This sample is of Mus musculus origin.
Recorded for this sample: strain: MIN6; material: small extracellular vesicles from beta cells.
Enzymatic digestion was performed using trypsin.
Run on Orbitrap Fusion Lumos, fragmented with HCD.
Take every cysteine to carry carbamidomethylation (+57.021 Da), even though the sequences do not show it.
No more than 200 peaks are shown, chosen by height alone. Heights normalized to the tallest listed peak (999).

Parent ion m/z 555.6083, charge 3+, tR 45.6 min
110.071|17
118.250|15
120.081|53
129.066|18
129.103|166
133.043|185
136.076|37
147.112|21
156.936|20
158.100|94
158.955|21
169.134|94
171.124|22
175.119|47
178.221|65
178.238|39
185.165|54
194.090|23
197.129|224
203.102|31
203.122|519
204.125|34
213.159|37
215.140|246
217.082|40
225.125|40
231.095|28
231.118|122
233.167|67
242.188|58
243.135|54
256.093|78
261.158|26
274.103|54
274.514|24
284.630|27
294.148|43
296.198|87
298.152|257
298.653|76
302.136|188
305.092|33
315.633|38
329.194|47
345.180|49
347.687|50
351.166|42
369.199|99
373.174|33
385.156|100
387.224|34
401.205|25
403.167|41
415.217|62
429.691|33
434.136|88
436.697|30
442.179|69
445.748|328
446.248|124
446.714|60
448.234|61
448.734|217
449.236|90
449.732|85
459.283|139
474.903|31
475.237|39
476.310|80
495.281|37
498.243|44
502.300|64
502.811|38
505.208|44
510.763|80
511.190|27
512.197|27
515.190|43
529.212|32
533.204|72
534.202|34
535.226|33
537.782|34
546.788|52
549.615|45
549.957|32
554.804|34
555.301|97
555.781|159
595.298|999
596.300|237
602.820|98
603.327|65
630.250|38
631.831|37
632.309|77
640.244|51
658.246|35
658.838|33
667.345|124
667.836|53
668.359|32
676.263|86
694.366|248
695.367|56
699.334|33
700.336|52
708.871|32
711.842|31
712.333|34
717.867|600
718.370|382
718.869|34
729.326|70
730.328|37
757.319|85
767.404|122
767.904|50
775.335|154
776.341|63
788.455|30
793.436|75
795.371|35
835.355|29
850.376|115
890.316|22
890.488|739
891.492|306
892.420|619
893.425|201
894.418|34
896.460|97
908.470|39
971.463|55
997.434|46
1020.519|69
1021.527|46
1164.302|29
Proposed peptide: ELCGSEVPVVPEHGR (prob. 0.99)
Calculated mass: 1663.7988 Da; Matched intensity: 42%; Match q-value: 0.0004; Source protein: Alpha-2-macroglobulin (A2M, Q7SIH1); Observed mass: 1663.803 Da; Peptide ends: one end was not made by the enzyme
Fragment annotation: 110.071 [imm. H], 133.043 [imm. C(cam)], 175.119 [y1], 215.140 [a2], 225.125 [b2-18], 243.135 [b2], 256.093 [int(GSE-18)], 274.103 [int(GSE)], 296.198 [int(VPV)], 298.152 [y5^2+], 298.653 [y5^2+ iso1], 305.092 [int(CGS)], 347.687 [y6^2+], 369.199 [y3], 373.174 [int(GSEV)], 385.156 [b3-18], 403.167 [b3], 434.136 [int(CGSE)], 442.179 [b4-18], 445.748 [y8^2+], 446.248 [y8^2+ iso1], 474.903 [y13^3+], 475.237 [y13^3+ iso1], 495.281 [y9^2+], 498.243 [y4], 529.212 [b5-18], 595.298 [y5], 596.300 [y5 iso1], 631.831 [y12^2+], 676.263 [b6], 694.366 [y6], 695.367 [y6 iso1], 711.842 [y13^2+], 757.319 [b7-18], 775.335 [b7], 776.341 [b7 iso1], 793.436 [y7], 890.488 [y8], 891.492 [y8 iso1], 971.463 [b9]